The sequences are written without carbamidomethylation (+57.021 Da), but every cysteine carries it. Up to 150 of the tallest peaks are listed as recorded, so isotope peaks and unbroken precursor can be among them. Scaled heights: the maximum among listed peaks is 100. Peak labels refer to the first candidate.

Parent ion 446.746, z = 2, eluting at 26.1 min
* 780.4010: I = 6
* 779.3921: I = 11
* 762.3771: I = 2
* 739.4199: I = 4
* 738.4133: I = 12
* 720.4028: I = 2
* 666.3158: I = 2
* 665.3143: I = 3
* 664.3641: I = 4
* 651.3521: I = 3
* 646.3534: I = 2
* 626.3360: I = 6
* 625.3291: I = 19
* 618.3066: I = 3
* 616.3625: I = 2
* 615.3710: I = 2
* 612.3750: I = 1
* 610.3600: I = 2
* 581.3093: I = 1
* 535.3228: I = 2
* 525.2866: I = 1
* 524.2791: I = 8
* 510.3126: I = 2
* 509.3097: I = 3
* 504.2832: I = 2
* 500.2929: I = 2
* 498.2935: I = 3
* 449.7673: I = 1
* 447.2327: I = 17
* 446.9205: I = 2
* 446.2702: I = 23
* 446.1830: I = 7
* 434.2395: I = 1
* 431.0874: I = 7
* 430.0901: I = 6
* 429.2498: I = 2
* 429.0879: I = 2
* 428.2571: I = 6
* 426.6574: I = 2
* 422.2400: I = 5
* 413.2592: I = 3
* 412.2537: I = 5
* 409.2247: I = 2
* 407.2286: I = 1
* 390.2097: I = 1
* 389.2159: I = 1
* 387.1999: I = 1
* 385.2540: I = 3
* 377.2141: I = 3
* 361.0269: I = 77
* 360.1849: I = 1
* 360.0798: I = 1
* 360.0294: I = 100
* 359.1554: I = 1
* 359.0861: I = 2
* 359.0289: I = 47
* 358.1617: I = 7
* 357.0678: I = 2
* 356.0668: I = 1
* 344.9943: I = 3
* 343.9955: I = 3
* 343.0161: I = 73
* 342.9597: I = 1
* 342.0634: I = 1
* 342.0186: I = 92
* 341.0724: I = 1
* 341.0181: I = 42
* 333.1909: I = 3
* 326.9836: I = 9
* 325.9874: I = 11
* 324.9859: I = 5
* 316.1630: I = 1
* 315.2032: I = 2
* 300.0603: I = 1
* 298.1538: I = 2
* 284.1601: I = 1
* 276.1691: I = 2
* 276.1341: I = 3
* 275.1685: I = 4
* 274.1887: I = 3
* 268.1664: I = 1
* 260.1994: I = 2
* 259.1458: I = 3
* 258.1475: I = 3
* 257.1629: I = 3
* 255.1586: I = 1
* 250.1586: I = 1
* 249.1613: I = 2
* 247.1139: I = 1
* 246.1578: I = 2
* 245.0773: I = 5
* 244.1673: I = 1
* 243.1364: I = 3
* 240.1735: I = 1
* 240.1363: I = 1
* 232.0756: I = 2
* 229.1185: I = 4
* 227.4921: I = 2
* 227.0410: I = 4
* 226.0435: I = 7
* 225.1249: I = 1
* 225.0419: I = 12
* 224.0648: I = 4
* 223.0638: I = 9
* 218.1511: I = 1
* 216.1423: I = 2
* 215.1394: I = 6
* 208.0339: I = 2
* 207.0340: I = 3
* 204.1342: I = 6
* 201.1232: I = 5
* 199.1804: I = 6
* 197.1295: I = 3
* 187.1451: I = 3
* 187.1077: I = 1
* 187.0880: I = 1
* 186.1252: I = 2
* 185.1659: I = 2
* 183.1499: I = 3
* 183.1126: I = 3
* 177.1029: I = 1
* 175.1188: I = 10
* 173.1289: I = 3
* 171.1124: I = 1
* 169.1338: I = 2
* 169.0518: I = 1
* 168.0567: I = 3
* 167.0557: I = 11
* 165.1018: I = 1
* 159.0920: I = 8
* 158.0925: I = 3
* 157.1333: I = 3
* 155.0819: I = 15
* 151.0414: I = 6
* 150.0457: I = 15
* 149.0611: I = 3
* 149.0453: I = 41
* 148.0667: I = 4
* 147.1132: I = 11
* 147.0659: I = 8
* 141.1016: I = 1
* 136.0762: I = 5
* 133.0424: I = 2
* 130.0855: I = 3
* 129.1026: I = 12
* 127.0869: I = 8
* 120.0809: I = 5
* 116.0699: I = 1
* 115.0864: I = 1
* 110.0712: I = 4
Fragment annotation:
- y1, 147.1132
- y2, 275.1685
- y3, 422.2400
- y4, 535.3228
- y4++, 268.1664
- y5, 664.3641
- y6, 779.3921
- b2, 229.1185
- b3, 358.1617
- b5, 618.3066
- y1-H2O, 129.1026
- y1-NH3, 130.0855
- y2-H2O, 257.1629
- y2-NH3, 258.1475
- y5-H2O, 646.3534
- y6-NH3, 762.3771
- a2, 201.1232
- immonium F, 120.0809
- y6 M+1, 780.4010
Candidates:
1. IDELFQK (0.90)
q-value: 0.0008
Measured neutral mass: 891.477 Da
Order not fixed by the main ion series: none

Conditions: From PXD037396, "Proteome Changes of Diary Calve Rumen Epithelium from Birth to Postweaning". This sample is of Bos taurus origin. Sample conditions: strain: Holstein; material: rumen epithelium. The proteins underwent trypsin digestion. MS2 spectra: HCD, acquired on Q Exactive HF.